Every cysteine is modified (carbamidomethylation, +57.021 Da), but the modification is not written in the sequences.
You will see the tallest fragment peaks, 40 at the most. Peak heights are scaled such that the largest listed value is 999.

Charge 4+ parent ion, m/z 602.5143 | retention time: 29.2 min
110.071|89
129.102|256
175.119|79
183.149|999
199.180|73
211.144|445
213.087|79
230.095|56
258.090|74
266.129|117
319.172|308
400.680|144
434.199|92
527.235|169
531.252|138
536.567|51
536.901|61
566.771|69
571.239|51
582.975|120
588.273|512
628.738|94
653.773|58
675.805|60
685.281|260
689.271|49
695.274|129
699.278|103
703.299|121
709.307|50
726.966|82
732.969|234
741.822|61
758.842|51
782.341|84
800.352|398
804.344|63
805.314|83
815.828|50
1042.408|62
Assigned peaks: 175.12 is y1 | 319.17 is y3 | 434.20 is y4 | 531.25 is y5 | 266.13 is y5++ | 588.27 is y6 | 703.30 is y7 | 800.35 is y8 | 400.68 is y8++ | 815.83 is y14++ | 1042.41 is y19++ | 695.27 is y19+++ | 732.97 is y20+++ | 211.14 is b2 | 675.81 is b12++ | 804.34 is b14++ | 536.57 is b14+++ | 782.34 is y8-H2O | 183.15 is a2 | 213.09 is internal PD | 230.10 is internal PC-CO | 258.09 is internal PC | 110.07 is imm H | 536.90 is b14+++ iso1
Assignment: PIIGSGDHCRPCPCPDGPDSGR
Reliability: very high
Competing matches: none close
Mods: only the fixed ones
Error: +0.7 ppm
Bonds covered: 11 of 21
Protein match: Laminin subunit beta-1 (LAMB1, P07942)
Observed mass: 2406.028 Da
Stretches of unproven order: P1-I2, G4-H8, C9-C12, P13-C14, S20-G21

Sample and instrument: Source organism: Homo sapiens. These are HCD spectra.